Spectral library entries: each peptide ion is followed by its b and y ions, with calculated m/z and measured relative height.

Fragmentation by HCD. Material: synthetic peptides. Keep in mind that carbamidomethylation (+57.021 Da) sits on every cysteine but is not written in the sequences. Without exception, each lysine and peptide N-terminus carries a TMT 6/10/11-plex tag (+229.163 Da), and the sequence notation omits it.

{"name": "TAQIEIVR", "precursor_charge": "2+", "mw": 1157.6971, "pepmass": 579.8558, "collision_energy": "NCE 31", "mz": [175.119, 274.187, 331.218, 387.271, 402.255, 516.314, 530.314, 629.398, 643.398, 757.457, 772.440, 828.494, 885.524, 984.593], "RelativeIntensity": [619, 30, 170, 230, 80, 40, 320, 80, 270, 110, 999, 290, 559, 340], "assignment": ["y1", "y2", "b1", "y3", "b2", "y4", "b3", "y5", "b4", "y6", "b5", "y7", "b6", "b7"]}

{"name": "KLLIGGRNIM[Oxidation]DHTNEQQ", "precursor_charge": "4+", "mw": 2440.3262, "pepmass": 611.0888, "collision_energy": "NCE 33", "mz": [147.076, 275.135, 294.218, 350.760, 399.613, 407.302, 463.844, 524.334, 562.676, 608.362, 642.045, 655.937, 680.059, 723.073, 765.760, 843.510, 912.040], "RelativeIntensity": [999, 182, 91, 121, 61, 242, 121, 61, 726, 666, 333, 30, 636, 908, 242, 121, 61], "assignment": ["y1", "y2", "b1^2", "b2^2", "b7^3", "b3^2", "b4^2", "b10^3", "b11^3", "b12^3", "b13^3", "b8^2", "b14^3", "b15^3", "b16^3", "b11^2", "b12^2"]}

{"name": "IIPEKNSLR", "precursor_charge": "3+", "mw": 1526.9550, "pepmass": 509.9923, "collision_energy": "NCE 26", "mz": [175.119, 343.254, 423.772, 456.338, 520.349, 536.819, 577.371, 593.361, 620.887, 677.429, 682.434], "RelativeIntensity": [509, 210, 559, 210, 110, 330, 190, 400, 430, 999, 190], "assignment": ["y1", "b1", "y5^2", "b2", "b5^2", "y7^2", "b6^2", "y8^2", "b7^2", "b8^2", "b4"]}

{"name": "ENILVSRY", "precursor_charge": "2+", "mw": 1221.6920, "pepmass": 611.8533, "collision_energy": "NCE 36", "mz": [182.081, 338.182, 359.213, 425.214, 473.256, 521.316, 524.283, 586.340, 637.367, 699.424, 750.451, 798.492, 864.494, 885.524], "RelativeIntensity": [111, 55, 278, 111, 444, 389, 111, 999, 166, 943, 111, 389, 333, 166], "assignment": ["y1", "y2", "b1", "y3", "b2", "b7^2", "y4", "b3", "y5", "b4", "y6", "b5", "y7", "b6"]}

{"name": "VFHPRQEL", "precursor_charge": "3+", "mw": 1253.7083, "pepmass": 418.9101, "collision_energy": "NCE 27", "mz": [132.102, 307.187, 321.682, 329.239, 390.212, 433.764, 476.307, 497.793, 545.304, 562.314, 613.366, 642.357, 779.416], "RelativeIntensity": [90, 320, 300, 160, 30, 60, 999, 40, 60, 270, 180, 959, 10], "assignment": ["y1", "b3^2", "y5^2", "b1", "y6^2", "b5^2", "b2", "b6^2", "y4", "b7^2", "b3", "y5", "y6"]}

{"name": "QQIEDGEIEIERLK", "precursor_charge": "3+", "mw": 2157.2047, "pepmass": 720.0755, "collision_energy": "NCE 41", "mz": [323.234, 358.229, 376.276, 387.755, 444.297, 486.287, 489.360, 508.819, 565.361, 599.371, 629.882, 645.461, 658.393, 715.906, 728.414, 774.503, 780.428, 835.433, 836.970, 843.441, 887.588, 900.462, 900.999, 1016.630, 1029.505, 1129.714, 1142.589, 1258.757, 1271.632, 1315.778, 1384.716, 1430.805, 1513.758, 1559.848, 1672.932, 1800.990], "RelativeIntensity": [390, 999, 839, 60, 410, 959, 559, 50, 290, 400, 20, 120, 629, 90, 250, 70, 70, 40, 80, 410, 100, 200, 90, 90, 460, 80, 90, 20, 110, 160, 20, 90, 20, 110, 40, 10], "assignment": ["y3^2", "b1", "y1", "y4^2", "y5^2", "b2", "y2", "y6^2", "y7^2", "b3", "y8^2", "y3", "y9^2", "y10^2", "b4", "y4", "y11^2", "b12^2", "y12^2", "b5", "y5", "b6", "y13^2", "y6", "b7", "y7", "b8", "y8", "b9", "y9", "b10", "y10", "b11", "y11", "y12", "y13"]}

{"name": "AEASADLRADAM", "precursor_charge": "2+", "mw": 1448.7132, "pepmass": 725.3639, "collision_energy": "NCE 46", "mz": [150.058, 221.095, 301.207, 336.122, 407.159, 430.250, 501.287, 522.288, 563.261, 588.319, 615.320, 659.356, 676.345, 774.383, 887.467, 1020.478], "RelativeIntensity": [210, 120, 509, 20, 20, 639, 390, 50, 70, 440, 60, 210, 799, 999, 70, 40], "assignment": ["y1", "y2", "b1", "y3", "y4", "b2", "b3", "b8^2", "y5", "b4", "b10^2", "b5", "y6", "b6", "b7", "y10"]}

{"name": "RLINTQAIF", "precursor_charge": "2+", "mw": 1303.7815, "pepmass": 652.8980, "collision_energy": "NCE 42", "mz": [166.086, 279.170, 363.745, 386.271, 414.269, 478.298, 499.355, 513.817, 612.439, 726.482, 827.530, 955.589, 1026.626], "RelativeIntensity": [90, 50, 60, 80, 160, 999, 30, 200, 30, 50, 110, 160, 80], "assignment": ["y1", "y2", "b4^2", "b1", "b5^2", "b6^2", "b2", "b7^2", "b3", "b4", "b5", "b6", "b7"]}

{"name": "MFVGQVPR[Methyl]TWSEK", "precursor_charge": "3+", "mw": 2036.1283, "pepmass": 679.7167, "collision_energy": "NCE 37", "mz": [361.211, 376.276, 505.318, 508.279, 573.827, 579.836, 592.350, 607.348, 664.369, 687.391, 715.901, 765.435, 778.430, 792.428, 831.437, 838.970, 879.477, 891.496, 1146.647], "RelativeIntensity": [859, 559, 210, 599, 200, 70, 649, 500, 350, 70, 310, 300, 420, 999, 100, 340, 490, 569, 110], "assignment": ["b1", "y1", "y2", "b2", "y7^2", "b8^2", "y3", "b3", "b4", "y9^2", "y10^2", "y11^2", "y4", "b5", "b12^2", "y12^2", "y5", "b6", "y7"]}